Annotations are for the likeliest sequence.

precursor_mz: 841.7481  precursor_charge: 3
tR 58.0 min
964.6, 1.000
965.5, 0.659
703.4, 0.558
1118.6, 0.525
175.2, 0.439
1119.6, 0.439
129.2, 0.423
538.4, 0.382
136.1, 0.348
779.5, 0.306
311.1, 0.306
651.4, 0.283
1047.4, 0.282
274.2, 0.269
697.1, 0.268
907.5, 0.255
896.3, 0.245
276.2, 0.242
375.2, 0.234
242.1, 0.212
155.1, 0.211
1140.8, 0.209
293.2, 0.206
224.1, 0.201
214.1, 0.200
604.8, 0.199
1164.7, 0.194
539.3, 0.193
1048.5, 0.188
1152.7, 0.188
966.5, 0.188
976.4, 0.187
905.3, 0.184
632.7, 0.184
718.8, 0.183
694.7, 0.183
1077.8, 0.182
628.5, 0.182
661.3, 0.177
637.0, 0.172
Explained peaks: 175.2: y1+ +R, 276.2: y2+ +T, 375.2: y3+ +V, 538.4: y4+ +Y, 651.4: y5+ +I, 779.5: y6+ +Q, 907.5: y7+ +Q, 964.6: y8+ +G, 1077.8: y9+ +L, 1164.7: y10+ +S, 703.4: y13++ +PGS, 976.4: b9+, 1047.4: b10+ +A, 1118.6: b11+ +A, 637.0: b13++ +PG, 905.3: b8+ or y18-H2O++, 136.1: immonium Y, 965.5: y8+ M+1, 1048.5: b10+ M+1, 1119.6: b11+ M+1
Sequences that fit: {"YDSLM[Oxidation]AHAAAAPGSSLGQQIYVTR": "99%"}
Modifications: oxidation on M5; Chemical formula: C109H171N31O36S; Calculated monoisotopic mass: 2522.2224 Da; Matched intensity: 61%; Bond coverage: 14 of 23; From protein: FHA domain containing protein (MSMEI_1595, I7FGU0); Precursor neutral mass: 2522.222 Da

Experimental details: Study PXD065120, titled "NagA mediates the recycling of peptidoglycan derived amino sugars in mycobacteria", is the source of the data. Biological source: Mycolicibacterium smegmatis. Sample details: material: whole cells; medium: Middlebrook 7H9; time: mid-exponential phase (OD600 0.8); genotype: wild type. The digesting enzyme was trypsin. Which instrument? Orbitrap Fusion. Expect fragment mass errors of up to 0.5 m/z.